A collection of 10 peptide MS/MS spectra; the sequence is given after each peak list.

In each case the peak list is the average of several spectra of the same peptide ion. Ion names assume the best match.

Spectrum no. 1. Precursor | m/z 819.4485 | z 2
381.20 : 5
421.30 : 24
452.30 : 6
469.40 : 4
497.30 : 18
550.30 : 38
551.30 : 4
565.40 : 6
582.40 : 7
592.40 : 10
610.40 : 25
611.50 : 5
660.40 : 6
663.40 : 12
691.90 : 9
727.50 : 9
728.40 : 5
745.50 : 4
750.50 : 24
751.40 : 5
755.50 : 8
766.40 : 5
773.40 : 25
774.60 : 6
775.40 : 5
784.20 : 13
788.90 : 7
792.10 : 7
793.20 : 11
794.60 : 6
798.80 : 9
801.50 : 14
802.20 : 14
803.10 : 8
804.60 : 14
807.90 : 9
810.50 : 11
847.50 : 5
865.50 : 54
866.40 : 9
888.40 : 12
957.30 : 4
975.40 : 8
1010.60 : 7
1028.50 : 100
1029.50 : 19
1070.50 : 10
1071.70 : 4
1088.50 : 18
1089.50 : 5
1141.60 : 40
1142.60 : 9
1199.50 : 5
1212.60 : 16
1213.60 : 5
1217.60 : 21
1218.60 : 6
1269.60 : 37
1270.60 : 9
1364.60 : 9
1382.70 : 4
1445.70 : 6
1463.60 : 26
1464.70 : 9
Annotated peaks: y3 at 421.30, y4 at 550.30, y5 at 663.40, y6 at 750.50, y7 at 865.50, y8 at 1028.50, y9 at 1141.60, y10 at 1212.60, y11 at 1269.60, y12 at 1382.70, y12++ at 691.90, y13++ at 727.50, b6 at 497.30, b7 at 610.40, b8 at 773.40, b9 at 888.40, b10 at 975.40, b11 at 1088.50, b12 at 1217.60, y7-H2O at 847.50, y8-H2O at 1010.60, b7-H2O at 592.40, b8-H2O at 755.50, b11-H2O at 1070.50, b12-H2O at 1199.50, b14-H2O at 1445.70, a6 at 469.40, a7 at 582.40, a8 at 745.50, parent-H2O++ at 810.50, y4 iso1 at 551.30, b7 iso1 at 611.50, y6 iso1 at 751.40, b8 iso1 at 774.60, y7 iso1 at 866.40, y8 iso1 at 1029.50, b11-H2O iso1 at 1071.70, b11 iso1 at 1089.50, y9 iso1 at 1142.60, y10 iso1 at 1213.60, b12 iso1 at 1218.60, y11 iso1 at 1270.60
Top hit: LAALGALYDSLEFVR
Estimated confidence: near certain

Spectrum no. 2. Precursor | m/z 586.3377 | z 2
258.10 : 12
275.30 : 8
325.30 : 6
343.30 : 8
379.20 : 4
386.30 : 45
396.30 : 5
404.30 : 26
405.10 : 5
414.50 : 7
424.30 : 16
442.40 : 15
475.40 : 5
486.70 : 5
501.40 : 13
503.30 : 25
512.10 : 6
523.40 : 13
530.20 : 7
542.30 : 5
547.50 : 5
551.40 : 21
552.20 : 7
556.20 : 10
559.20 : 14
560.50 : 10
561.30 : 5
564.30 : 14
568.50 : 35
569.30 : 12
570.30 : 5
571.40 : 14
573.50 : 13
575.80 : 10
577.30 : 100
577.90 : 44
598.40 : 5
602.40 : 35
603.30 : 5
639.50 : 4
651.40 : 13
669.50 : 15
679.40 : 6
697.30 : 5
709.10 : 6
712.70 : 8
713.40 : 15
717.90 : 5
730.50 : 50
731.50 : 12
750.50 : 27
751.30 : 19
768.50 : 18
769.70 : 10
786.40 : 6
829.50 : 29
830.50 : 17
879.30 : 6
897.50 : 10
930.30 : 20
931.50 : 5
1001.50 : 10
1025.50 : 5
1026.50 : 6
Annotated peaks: y2 at 275.30, y3 at 404.30, y4 at 503.30, y5 at 602.40, y6 at 730.50, y7 at 829.50, y9 at 1001.50, y9++ at 501.40, b4 at 343.30, b5 at 442.40, b7 at 669.50, b8 at 768.50, b9 at 897.50, b10 at 1025.50, y2-NH3 at 258.10, y6-NH3 at 713.40, b4-H2O at 325.30, b5-H2O at 424.30, b7-H2O at 651.40, b8-H2O at 750.50, parent-H2O++ at 577.30, y3 iso1 at 405.10, y5 iso1 at 603.30, y6 iso1 at 731.50, y7 iso1 at 830.50
Top hit: LGATVQVVEQK
Estimated confidence: near certain

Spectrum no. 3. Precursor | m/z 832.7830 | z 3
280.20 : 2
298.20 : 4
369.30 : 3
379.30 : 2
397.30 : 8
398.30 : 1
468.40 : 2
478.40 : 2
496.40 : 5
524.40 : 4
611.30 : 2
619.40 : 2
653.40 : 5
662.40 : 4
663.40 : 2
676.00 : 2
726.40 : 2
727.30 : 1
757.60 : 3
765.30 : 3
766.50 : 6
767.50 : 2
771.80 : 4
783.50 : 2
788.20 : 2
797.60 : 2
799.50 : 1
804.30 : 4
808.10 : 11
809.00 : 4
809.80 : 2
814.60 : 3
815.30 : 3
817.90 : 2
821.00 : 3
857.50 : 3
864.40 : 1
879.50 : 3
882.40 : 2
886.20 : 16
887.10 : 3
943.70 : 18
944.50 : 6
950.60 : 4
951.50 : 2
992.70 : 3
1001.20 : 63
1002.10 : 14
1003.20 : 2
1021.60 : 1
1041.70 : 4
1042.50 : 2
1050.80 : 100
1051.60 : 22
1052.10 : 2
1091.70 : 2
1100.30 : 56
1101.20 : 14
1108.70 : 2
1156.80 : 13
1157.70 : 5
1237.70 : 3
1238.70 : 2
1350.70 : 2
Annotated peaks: y4 at 524.40, y5 at 653.40, y6 at 766.50, y7 at 879.50, y8 at 950.60, y9 at 1021.60, y10 at 1108.70, y11 at 1237.70, y13++ at 757.60, y14++ at 808.10, y16++ at 886.20, y17++ at 943.70, y18++ at 1001.20, y19++ at 1050.80, y20++ at 1100.30, y21++ at 1156.80, b3 at 298.20, b4 at 397.30, b5 at 496.40, b6 at 611.30, b7 at 726.40, b9 at 882.40, y19-H2O++ at 1041.70, b4 iso1 at 398.30, b7 iso1 at 727.30, y6 iso1 at 767.50, y8 iso1 at 951.50, y11 iso1 at 1238.70
Top hit: SPIVVDDGVTYIESAAILEHLVR
Estimated confidence: near certain

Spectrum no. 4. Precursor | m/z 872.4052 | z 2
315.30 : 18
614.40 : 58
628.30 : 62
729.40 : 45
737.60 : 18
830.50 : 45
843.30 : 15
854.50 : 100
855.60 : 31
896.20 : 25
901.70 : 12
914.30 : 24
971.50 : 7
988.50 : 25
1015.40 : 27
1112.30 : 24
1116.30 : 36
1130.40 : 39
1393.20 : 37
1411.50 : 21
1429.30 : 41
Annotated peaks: y3 at 315.30, y6 at 614.40, y7 at 729.40, y8 at 830.50, y9 at 901.70, y10 at 988.50, y11 at 1116.30, b6 at 628.30, b8 at 843.30, b9 at 914.30, b10 at 1015.40, b11 at 1130.40, y10-NH3 at 971.50, b9-H2O at 896.20, b11-H2O at 1112.30, b14-H2O at 1411.50
Top hit: Q(-17.03)SSENVQSATDPTTPAK
Estimated confidence: very likely

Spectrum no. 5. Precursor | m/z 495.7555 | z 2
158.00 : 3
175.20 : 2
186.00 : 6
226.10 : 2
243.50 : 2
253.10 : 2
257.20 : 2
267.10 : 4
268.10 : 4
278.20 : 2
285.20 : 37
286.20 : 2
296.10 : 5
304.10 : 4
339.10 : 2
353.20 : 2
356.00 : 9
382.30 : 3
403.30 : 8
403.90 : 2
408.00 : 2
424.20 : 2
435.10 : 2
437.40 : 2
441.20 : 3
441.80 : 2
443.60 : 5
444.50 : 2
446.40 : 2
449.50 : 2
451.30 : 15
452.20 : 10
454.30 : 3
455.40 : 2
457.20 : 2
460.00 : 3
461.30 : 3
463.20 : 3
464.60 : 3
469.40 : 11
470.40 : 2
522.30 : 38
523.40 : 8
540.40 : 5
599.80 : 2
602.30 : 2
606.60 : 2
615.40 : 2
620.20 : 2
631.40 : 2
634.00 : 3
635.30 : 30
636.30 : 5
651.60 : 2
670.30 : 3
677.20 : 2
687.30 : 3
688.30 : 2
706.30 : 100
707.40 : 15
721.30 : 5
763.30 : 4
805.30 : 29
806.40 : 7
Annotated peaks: y1 at 175.20, y2 at 304.10, y4 at 522.30, y5 at 635.30, y6 at 706.30, y7 at 805.30, y7++ at 403.30, b2 at 186.00, b3 at 285.20, b4 at 356.00, b5 at 469.40, b6 at 540.40, b7 at 687.30, b3-H2O at 267.10, b3-NH3 at 268.10, b4-NH3 at 339.10, b7-NH3 at 670.30, a3 at 257.20, y3 or b5-H2O at 451.30, b5 iso1 at 470.40, y4 iso1 at 523.40, y5 iso1 at 636.30, y6 iso1 at 707.40, y7 iso1 at 806.40
Top hit: NAVALAM(+15.99)ER
Estimated confidence: near certain

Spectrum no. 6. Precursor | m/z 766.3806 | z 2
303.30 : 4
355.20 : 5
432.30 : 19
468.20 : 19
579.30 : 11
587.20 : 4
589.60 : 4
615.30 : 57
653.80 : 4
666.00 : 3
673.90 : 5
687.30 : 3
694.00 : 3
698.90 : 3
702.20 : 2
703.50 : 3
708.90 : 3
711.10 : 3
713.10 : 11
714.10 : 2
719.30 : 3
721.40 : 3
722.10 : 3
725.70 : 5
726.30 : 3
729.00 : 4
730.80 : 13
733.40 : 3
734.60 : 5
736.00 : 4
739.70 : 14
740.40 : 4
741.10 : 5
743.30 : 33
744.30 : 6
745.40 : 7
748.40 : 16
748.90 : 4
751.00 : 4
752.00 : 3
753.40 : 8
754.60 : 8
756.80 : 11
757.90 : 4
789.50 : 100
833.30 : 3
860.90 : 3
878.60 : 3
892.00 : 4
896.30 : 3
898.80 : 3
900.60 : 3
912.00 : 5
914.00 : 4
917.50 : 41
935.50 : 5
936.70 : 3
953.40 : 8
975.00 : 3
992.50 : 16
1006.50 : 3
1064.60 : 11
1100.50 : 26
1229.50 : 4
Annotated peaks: y2 at 303.30, y3 at 432.30, y4 at 579.30, y6 at 789.50, y7 at 917.50, y8 at 1064.60, b3 at 355.20, b4 at 468.20, b5 at 615.30, b6 at 743.30, b8 at 953.40, b9 at 1100.50, b10 at 1229.50, b6-NH3 at 726.30, b8-H2O at 935.50, a5 at 587.20, b6 iso1 at 744.30
Top hit: Q(-17.03)NELFQPLFEQR
Estimated confidence: near certain

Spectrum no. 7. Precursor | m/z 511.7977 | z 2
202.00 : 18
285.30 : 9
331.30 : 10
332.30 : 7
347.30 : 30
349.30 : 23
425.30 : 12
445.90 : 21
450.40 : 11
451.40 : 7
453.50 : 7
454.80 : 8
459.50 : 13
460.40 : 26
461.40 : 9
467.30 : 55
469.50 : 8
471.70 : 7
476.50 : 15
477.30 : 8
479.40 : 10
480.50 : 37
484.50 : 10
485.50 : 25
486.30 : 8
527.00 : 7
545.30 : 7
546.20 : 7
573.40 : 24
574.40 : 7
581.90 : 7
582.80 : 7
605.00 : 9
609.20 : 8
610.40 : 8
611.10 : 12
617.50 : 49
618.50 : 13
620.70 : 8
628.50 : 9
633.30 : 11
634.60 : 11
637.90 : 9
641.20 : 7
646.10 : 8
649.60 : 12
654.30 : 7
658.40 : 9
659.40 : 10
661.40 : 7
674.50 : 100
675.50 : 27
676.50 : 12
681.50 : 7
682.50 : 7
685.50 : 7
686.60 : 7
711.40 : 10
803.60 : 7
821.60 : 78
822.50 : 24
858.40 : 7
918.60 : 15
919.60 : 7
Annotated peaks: y3 at 347.30, y4 at 460.40, y5 at 573.40, y6 at 674.50, y7 at 821.60, b2 at 202.00, b3 at 349.30, b4 at 450.40, y7-H2O at 803.60, b3-H2O at 331.30, b5-H2O at 545.30, b5-NH3 at 546.20, b6-H2O at 658.40, b6-NH3 at 659.40, y4 iso1 at 461.40, y5 iso1 at 574.40, y6 iso1 at 675.50, y7 iso1 at 822.50
Top hit: NSFTLLSIK
Estimated confidence: near certain

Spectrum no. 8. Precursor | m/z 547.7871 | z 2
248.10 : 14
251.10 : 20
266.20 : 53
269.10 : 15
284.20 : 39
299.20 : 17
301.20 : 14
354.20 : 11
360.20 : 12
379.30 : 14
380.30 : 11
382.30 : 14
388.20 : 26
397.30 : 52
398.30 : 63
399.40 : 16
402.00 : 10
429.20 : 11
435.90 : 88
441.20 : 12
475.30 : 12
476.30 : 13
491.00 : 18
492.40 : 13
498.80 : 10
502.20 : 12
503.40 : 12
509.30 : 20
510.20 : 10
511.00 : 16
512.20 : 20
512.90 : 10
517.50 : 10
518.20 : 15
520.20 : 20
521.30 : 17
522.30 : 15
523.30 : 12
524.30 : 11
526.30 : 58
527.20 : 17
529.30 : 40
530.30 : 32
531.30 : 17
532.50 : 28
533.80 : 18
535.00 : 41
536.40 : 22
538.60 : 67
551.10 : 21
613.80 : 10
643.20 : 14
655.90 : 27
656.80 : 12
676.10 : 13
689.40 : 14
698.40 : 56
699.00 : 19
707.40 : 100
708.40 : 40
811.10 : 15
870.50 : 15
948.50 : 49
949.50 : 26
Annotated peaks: y2 at 284.20, y3 at 397.30, y5 at 707.40, y5++ at 354.20, y6 at 870.50, y6++ at 435.90, y7++ at 492.40, b3 at 388.20, b5 at 698.40, b7 at 948.50, y2-H2O at 266.20, y3-H2O at 379.30, a3 at 360.20, parent-H2O++ at 538.60, y5 iso1 at 708.40, b7 iso1 at 949.50
Top hit: Q(-17.03)LYYFIHK
Estimated confidence: near certain

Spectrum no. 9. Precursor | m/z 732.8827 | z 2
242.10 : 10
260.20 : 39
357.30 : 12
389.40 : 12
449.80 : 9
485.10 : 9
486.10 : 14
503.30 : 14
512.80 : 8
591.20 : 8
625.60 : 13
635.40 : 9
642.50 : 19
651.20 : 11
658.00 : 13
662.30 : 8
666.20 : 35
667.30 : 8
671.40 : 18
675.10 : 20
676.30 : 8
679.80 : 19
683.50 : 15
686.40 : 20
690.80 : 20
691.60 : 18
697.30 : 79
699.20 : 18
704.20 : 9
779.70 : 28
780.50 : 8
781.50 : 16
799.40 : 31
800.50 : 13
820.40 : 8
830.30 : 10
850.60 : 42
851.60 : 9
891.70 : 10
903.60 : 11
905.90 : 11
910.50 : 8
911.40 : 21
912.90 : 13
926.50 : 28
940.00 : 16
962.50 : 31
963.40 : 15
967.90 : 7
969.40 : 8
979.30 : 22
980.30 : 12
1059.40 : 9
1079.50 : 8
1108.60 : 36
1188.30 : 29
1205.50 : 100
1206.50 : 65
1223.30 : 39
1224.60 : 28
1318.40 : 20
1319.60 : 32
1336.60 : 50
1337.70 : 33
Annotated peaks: y2 at 260.20, y4 at 503.30, y5 at 666.20, y7 at 850.60, y8 at 979.30, y9 at 1108.60, y10 at 1223.30, y11 at 1336.60, b2 at 242.10, b3 at 357.30, b4 at 486.10, b6 at 686.40, b7 at 799.40, b8 at 962.50, b10 at 1205.50, b7-H2O at 781.50, y5 iso1 at 667.30, b7 iso1 at 800.50, y7 iso1 at 851.60, b8 iso1 at 963.40, y8 iso1 at 980.30, b10 iso1 at 1206.50, y11 iso1 at 1337.70
Top hit: KLDEEALYQDLK
Estimated confidence: near certain

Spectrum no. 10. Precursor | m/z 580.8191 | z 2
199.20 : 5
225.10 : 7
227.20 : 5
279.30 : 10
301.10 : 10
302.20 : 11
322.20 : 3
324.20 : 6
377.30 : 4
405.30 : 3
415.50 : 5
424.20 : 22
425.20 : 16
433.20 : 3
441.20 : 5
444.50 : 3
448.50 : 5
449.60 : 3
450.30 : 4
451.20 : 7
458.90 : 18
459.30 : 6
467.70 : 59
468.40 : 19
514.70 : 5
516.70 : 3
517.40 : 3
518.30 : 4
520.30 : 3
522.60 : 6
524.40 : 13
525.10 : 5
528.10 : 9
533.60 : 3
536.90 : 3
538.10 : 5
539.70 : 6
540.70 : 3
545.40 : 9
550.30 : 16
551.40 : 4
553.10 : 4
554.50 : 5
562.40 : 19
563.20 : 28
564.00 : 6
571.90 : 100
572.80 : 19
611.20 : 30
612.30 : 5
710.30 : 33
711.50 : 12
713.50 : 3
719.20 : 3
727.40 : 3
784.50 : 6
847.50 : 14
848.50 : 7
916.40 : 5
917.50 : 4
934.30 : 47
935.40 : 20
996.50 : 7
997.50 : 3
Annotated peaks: y5 at 611.20, y6 at 710.30, y7 at 847.50, y7++ at 424.20, y8 at 934.30, y8++ at 467.70, y9++ at 524.40, b2 at 227.20, b4 at 451.20, b5 at 550.30, b7 at 784.50, y8-H2O at 916.40, y8-H2O++ at 458.90, b4-H2O at 433.20, b9-H2O at 996.50, a2 at 199.20, parent-H2O++ at 571.90, b5 iso1 at 551.40, y5 iso1 at 612.30, y7 iso1 at 848.50, y8-H2O iso1 at 917.50, y8 iso1 at 935.40, b9-H2O iso1 at 997.50
Top hit: LLSHVYATEK
Estimated confidence: near certain

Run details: The sample originates from Schizosaccharomyces pombe. Which fragmentation method? CID. Fragment tolerance: 0.5 m/z.